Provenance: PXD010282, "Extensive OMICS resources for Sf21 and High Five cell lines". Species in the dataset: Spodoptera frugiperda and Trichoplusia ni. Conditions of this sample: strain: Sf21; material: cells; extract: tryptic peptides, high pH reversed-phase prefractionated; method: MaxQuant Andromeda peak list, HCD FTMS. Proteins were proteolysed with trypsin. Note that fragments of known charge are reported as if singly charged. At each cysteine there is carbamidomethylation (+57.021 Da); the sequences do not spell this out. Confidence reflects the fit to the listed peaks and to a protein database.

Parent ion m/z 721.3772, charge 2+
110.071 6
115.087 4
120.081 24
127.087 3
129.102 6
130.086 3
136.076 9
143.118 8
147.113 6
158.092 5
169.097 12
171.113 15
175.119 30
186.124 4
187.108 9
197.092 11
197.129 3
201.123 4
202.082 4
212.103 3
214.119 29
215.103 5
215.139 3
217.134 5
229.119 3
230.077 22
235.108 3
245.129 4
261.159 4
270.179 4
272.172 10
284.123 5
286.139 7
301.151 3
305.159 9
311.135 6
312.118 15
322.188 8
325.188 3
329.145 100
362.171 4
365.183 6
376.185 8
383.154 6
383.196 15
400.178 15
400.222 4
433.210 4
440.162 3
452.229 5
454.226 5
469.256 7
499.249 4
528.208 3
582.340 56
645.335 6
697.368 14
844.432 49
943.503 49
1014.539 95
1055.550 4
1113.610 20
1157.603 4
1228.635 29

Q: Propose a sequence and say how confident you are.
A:
1) VNDVAVFDLFFR | 0.99

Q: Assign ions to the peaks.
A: 175.12 y1+ +R | 322.19 y2+ +F | 469.26 y3+ +F | 582.34 y4+ +L | 697.37 y5+ +D | 844.43 y6+ +F | 943.50 y7+ +V | 1014.54 y8+ +A | 1113.61 y9+ +V | 1228.64 y10+ +D | 214.12 b2+ +VN | 329.15 b3+ +D | 499.25 b5+ +VA | 158.09 y1-NH3+ | 305.16 y2-NH3+ | 452.23 y3-NH3+ | 197.09 b2-NH3+ | 311.14 b3-H2O+ | 312.12 b3-NH3+ | 186.12 a2+ | 301.15 a3+ | 143.12 internal VA-CO | 171.11 internal VA | 187.11 internal DV-CO | 201.12 internal DL-CO | 202.08 internal ND-CO | 215.10 internal DV | 229.12 internal DL | 230.08 internal ND | 261.16 internal LF | 270.18 internal VAV | 286.14 internal DVA | 362.17 internal VFD | 376.19 internal FDL | 433.21 internal AVFD | 120.08 imm. F

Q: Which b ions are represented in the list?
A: b2, b3 and b5.

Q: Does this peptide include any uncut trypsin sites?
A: Missed cleavages: none.

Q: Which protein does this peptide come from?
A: Nicotinate phosphoribosyltransferase (LOC118272117, A0A9R0DX76, Spodoptera frugiperda), residues 41 to 52 (not unique: other genes encoding it, 1).